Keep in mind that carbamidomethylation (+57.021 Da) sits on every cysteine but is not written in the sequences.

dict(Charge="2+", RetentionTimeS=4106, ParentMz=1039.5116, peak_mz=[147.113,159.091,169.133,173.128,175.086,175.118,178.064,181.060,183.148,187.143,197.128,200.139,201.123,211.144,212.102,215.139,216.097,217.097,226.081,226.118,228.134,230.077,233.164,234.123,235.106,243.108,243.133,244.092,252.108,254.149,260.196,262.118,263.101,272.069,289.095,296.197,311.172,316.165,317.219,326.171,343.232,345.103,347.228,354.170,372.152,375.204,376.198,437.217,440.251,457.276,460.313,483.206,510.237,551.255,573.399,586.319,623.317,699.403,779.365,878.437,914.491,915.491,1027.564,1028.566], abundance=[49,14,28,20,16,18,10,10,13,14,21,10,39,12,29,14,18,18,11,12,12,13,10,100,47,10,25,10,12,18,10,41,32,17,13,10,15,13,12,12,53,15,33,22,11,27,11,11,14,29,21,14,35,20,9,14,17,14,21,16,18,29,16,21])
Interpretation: (pyro)-QEIECQNQEYSLLLSIK (prob. 0.90)
Modifications: cyclisation to pyroglutamate on the N-terminus; Calculated monoisotopic mass: 2077.0038 Da; Mass error: +2.3 ppm; Explained intensity: 11%; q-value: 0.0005
Ion assignments:
147.113	y1
260.196	y2
326.171	a3
347.228	y3
460.313	y4
483.206	b4
573.399	y5
Another precursor seems to contribute: NFLSGSDDNVISQIENPVK, 2+, precursor 1038.51. Ions: b2 262.118, y3 343.232, b3 375.204, y4 457.276, y5 586.319, y6 699.403, y8 914.491

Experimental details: Proteolytic enzyme: trypsin. Precursors were fragmented using HCD.